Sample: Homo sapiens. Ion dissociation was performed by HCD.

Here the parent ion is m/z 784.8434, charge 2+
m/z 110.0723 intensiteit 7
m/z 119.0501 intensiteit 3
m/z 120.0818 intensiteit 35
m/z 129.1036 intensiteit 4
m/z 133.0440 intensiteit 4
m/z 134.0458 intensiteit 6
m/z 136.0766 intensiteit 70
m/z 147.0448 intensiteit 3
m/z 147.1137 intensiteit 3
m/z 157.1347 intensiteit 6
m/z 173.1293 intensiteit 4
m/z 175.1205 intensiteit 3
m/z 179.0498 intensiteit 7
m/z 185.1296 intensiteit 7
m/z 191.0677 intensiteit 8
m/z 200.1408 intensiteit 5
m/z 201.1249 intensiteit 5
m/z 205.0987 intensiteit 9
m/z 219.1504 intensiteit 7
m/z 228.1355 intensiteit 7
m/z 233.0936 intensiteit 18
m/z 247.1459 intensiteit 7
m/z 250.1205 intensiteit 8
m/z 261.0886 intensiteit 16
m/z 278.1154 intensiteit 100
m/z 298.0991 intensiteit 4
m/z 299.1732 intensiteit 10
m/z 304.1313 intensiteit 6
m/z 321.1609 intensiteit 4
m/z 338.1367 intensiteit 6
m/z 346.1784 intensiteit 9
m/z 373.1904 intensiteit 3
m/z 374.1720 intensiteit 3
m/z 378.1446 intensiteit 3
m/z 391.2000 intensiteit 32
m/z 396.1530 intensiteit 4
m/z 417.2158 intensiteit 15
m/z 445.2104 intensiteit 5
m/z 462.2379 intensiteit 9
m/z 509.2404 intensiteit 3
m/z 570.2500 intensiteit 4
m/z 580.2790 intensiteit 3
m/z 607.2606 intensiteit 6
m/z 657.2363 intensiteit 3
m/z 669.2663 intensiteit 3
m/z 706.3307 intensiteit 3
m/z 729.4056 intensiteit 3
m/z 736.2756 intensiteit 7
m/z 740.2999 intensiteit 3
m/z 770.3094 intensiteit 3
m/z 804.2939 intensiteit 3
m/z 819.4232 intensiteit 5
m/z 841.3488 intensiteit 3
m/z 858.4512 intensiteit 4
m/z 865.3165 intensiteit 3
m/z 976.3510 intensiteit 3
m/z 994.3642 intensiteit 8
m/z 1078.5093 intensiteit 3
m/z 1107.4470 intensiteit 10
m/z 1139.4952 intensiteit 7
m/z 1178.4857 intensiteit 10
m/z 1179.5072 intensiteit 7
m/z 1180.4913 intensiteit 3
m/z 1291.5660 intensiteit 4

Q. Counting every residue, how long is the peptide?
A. The peptide has 13 residues.

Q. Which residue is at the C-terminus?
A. Aspartate, written D.

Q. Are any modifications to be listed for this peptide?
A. Yes, modified as follows: carbamidomethylation on C9.

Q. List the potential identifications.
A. YNLAIEEHC(cam)TFGD, probability 0.99

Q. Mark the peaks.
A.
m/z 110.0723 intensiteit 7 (imm(H))
m/z 119.0501 intensiteit 3 (unknown)
m/z 120.0818 intensiteit 35 (imm(F))
m/z 129.1036 intensiteit 4 (unknown)
m/z 133.0440 intensiteit 4 (imm(C(cam)))
m/z 134.0458 intensiteit 6 (y1)
m/z 136.0766 intensiteit 70 (imm(Y))
m/z 147.0448 intensiteit 3 (unknown)
m/z 147.1137 intensiteit 3 (unknown)
m/z 157.1347 intensiteit 6 (int. LA-CO)
m/z 173.1293 intensiteit 4 (unknown)
m/z 175.1205 intensiteit 3 (unknown)
m/z 179.0498 intensiteit 7 (unknown)
m/z 185.1296 intensiteit 7 (int. LA)
m/z 191.0677 intensiteit 8 (y2)
m/z 200.1408 intensiteit 5 (int. NL-CO)
m/z 201.1249 intensiteit 5 (unknown)
m/z 205.0987 intensiteit 9 (int. FG)
m/z 219.1504 intensiteit 7 (unknown)
m/z 228.1355 intensiteit 7 (int. NL)
m/z 233.0936 intensiteit 18 (unknown)
m/z 247.1459 intensiteit 7 (unknown)
m/z 250.1205 intensiteit 8 (a2)
m/z 261.0886 intensiteit 16 (b2-NH3)
m/z 278.1154 intensiteit 100 (b2)
m/z 298.0991 intensiteit 4 (int. HC(cam))
m/z 299.1732 intensiteit 10 (int. NLA)
m/z 304.1313 intensiteit 6 (unknown)
m/z 321.1609 intensiteit 4 (unknown)
m/z 338.1367 intensiteit 6 (y3)
m/z 346.1784 intensiteit 9 (unknown)
m/z 373.1904 intensiteit 3 (b3-H2O)
m/z 374.1720 intensiteit 3 (b3-NH3)
m/z 378.1446 intensiteit 3 (int. EEH-H2O)
m/z 391.2000 intensiteit 32 (b3)
m/z 396.1530 intensiteit 4 (int. EEH)
m/z 417.2158 intensiteit 15 (unknown)
m/z 445.2104 intensiteit 5 (b4-NH3)
m/z 462.2379 intensiteit 9 (b4)
m/z 509.2404 intensiteit 3 (int. IEEH)
m/z 570.2500 intensiteit 4 (unknown)
m/z 580.2790 intensiteit 3 (unknown)
m/z 607.2606 intensiteit 6 (unknown)
m/z 657.2363 intensiteit 3 (unknown)
m/z 669.2663 intensiteit 3 (unknown)
m/z 706.3307 intensiteit 3 (unknown)
m/z 729.4056 intensiteit 3 (unknown)
m/z 736.2756 intensiteit 7 (y6)
m/z 740.2999 intensiteit 3 (unknown)
m/z 770.3094 intensiteit 3 (unknown)
m/z 804.2939 intensiteit 3 (unknown)
m/z 819.4232 intensiteit 5 (unknown)
m/z 841.3488 intensiteit 3 (unknown)
m/z 858.4512 intensiteit 4 (unknown)
m/z 865.3165 intensiteit 3 (y7)
m/z 976.3510 intensiteit 3 (y8-H2O)
m/z 994.3642 intensiteit 8 (y8)
m/z 1078.5093 intensiteit 3 (unknown)
m/z 1107.4470 intensiteit 10 (y9)
m/z 1139.4952 intensiteit 7 (unknown)
m/z 1178.4857 intensiteit 10 (y10)
m/z 1179.5072 intensiteit 7 (unknown)
m/z 1180.4913 intensiteit 3 (unknown)
m/z 1291.5660 intensiteit 4 (y11)

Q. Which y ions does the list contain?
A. y1, y2, y3, y6, y7, y8, y9, y10 and y11.

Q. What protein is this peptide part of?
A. Cathepsin Z (CTSZ, Q9UBR2), residues 288 to 300.